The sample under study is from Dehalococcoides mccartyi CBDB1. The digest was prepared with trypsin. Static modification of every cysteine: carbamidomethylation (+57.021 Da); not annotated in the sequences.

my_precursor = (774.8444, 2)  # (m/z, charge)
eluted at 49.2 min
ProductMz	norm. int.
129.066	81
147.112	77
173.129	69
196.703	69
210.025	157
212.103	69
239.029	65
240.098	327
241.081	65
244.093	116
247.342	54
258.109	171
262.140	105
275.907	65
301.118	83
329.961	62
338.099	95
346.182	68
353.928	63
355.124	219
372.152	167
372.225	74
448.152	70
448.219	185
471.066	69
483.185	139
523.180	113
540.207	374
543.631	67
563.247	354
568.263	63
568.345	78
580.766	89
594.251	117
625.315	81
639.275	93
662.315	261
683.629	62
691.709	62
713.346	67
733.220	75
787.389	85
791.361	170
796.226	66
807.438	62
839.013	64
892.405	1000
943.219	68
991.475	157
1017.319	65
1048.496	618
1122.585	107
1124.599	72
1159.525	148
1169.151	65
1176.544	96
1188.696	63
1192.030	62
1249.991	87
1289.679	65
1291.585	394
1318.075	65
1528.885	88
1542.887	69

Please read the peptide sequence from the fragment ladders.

The precursor m/z of 774.8444 at charge 2+ translates to a neutral mass of 1547.674 Da.

y series | from C-terminus | start H2O + H+ (19.018):
y1 147.112: +128.094 = K
y2 262.140: +115.028 = D
y3 448.219: +186.079 = W
y4 563.247: +115.028 = D
y5 662.315: +99.068 = V
y6 791.361: +129.046 = E
y7 892.405: +101.044 = T
y8 991.475: +99.070 = V
y9 1048.496: +57.021 = G
y10 1176.544: +128.048 = Q
y11 1291.585: +115.041 = D
Delta (MH+ - last y): 257.10 = a gap consistent with A + W, or C(+57.02) + P, or E + Q

Putting the steps together: [257.10]DQGVTEVDWDK. This is not a full sequence.

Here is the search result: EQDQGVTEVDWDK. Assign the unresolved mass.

EQ accounts for the 257.10 gap (calc. 257.101).
Calculated mass 1547.674 Da; observed 1547.674 Da.

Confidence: 99%
Ion assignments:
147.11,y1+
240.10,b2-H2O+
241.08,b2-NH3+
244.09,QD internal
258.11,b2+
262.14,y2+
355.12,b3-H2O+
372.15,QDQ internal
448.22,y3+
483.19,b4-H2O+
540.21,b5-H2O+
563.25,y4+
639.28,b6-H2O+
662.32,y5+
791.36,y6+
892.41,y7+
991.48,y8+
1048.50,y9+
1159.53,y10-NH3+
1176.54,y10+
1291.59,y11+